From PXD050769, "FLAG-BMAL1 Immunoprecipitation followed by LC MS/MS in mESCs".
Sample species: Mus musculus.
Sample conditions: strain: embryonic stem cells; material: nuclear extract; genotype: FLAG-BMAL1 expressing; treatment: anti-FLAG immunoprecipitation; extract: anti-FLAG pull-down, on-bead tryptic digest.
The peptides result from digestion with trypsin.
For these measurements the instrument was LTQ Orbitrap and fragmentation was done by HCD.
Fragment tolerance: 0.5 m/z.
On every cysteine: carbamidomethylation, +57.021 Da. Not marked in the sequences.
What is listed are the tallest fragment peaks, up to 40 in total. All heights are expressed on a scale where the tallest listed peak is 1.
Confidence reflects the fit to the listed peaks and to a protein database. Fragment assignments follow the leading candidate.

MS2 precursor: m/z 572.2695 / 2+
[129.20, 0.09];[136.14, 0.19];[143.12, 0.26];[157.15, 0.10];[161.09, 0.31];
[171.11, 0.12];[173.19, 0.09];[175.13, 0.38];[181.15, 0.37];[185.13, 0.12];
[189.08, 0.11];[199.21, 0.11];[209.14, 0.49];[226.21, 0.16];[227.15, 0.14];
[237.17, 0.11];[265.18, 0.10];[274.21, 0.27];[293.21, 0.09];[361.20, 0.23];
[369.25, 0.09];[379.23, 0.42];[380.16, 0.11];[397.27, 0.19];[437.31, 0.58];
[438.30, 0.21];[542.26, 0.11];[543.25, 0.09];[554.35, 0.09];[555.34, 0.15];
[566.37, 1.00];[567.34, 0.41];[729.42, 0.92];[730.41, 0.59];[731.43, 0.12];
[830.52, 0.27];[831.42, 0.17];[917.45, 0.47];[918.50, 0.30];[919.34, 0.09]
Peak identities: imm(Y) (136.14), y1-18 (157.15), y1 (175.13), a2 (199.21), b2-18 (209.14), b2 (227.15), y2 (274.21), b4-18 (397.27), y3 (437.31), y3+i (438.30), y4 (566.37), y4+i (567.34), y5 (729.42), y6 (830.52), y6+i (831.42), y7 (917.45), y7+i (918.50)
Candidate sequences:
  EPSTYEYVR [99%]
Mods: none
Chemical formula: C51H74N12O18
Precursor error: +0.0 ppm
Cleavages seen: 7 of 8
Organism: Mus musculus
Order not shown by the fragments: E1-P2